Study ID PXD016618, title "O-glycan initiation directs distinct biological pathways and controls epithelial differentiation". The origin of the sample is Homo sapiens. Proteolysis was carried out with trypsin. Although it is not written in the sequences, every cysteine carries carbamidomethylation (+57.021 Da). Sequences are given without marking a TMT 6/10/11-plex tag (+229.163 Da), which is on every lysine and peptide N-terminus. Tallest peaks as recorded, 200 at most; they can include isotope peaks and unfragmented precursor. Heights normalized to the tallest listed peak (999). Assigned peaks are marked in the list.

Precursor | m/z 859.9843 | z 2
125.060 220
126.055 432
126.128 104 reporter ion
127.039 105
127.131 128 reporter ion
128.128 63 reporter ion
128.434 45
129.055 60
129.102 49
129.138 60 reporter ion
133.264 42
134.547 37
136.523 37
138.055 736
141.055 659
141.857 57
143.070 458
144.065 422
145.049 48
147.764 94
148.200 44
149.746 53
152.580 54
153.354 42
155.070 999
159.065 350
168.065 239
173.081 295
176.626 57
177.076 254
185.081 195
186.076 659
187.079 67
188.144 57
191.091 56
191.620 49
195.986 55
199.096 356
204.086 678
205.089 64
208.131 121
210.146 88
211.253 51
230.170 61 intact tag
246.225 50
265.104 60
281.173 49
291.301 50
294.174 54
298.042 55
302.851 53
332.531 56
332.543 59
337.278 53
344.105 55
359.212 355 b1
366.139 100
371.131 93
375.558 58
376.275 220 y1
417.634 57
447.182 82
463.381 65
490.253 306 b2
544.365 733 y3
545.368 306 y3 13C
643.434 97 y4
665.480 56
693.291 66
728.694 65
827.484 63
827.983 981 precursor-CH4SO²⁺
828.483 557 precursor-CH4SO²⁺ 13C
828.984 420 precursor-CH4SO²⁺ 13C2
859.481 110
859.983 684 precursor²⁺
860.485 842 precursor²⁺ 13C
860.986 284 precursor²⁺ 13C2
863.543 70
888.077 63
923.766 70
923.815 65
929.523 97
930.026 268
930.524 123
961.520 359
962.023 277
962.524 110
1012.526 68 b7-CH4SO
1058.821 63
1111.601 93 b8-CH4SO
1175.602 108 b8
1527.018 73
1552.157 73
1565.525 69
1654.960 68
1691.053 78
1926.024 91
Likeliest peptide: EMPM[Oxidation]QTLVPAK
Certainty: good
Mods: oxidation on M4
Elemental formula: C70[13C]8H133N15[15N]2O21S2
Share of listed intensity explained: 35%
Bond coverage: 5 of 10
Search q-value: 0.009
Measured neutral mass: 1717.954 Da
Order not shown by the fragments: P3-L7, P9-A10